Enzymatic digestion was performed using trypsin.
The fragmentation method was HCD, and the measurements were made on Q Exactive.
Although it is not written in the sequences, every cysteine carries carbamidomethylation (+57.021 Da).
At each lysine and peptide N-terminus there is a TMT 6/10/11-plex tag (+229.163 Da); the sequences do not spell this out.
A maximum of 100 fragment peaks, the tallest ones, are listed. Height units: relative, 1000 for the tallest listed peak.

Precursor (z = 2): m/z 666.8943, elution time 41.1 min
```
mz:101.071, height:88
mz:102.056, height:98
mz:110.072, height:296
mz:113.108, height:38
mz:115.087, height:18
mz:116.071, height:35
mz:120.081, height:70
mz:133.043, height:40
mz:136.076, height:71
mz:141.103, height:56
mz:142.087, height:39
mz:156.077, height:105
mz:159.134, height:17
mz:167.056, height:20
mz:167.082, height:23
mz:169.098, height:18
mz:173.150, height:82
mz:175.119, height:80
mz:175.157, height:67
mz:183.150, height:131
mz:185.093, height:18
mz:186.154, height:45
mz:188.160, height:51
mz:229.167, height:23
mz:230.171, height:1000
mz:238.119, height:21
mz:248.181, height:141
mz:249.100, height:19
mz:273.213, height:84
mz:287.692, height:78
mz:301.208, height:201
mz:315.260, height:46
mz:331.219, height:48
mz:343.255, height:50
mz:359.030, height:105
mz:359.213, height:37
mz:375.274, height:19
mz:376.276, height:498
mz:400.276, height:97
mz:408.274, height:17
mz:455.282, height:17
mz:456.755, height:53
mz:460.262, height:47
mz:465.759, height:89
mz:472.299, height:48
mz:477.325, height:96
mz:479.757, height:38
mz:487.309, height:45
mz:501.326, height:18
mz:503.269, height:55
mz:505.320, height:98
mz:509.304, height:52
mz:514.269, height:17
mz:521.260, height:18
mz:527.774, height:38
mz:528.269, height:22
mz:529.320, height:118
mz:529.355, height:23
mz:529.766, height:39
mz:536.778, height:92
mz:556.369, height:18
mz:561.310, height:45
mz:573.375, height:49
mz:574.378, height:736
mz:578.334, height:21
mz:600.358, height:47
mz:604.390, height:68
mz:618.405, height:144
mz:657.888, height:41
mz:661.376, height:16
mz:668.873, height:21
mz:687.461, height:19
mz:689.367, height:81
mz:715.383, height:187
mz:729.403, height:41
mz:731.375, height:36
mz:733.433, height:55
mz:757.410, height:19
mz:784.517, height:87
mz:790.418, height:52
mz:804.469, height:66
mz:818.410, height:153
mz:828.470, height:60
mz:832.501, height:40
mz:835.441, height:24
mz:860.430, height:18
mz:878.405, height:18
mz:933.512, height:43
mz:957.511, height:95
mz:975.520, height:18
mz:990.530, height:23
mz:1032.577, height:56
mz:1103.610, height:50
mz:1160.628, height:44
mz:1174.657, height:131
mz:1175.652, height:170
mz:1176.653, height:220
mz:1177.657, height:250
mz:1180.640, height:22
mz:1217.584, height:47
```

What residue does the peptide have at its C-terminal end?
Lysine [K].

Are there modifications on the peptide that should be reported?
The answer is no.

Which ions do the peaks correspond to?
{"y1 +K": 376.276, "y2 +E": 505.320, "y3 +I": 618.405, "y4 +D": 733.433, "y5 +A": 804.469, "y6 +E": 933.512, "y7 +V": 1032.577, "b1 +A": 301.208, "b2 +V": 400.276, "b3 +E": 529.320, "b4 +A": 600.358, "b5 +D": 715.383, "b6 +I": 828.470, "b7 +E": 957.511, "y2-H2O": 487.309, "a1": 273.213, "a3": 501.326, "prec-H2O++": 657.888, "Imm-E": 102.056, "whole tag": 230.171}

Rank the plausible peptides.
AVEADIEK
How sure: 0.99
Alternatives: none
Likely interfering peptide: TGDLDEVK/2 at m/z 667.88, with b3 503.269, y3 604.390, b5 731.375, y5 832.501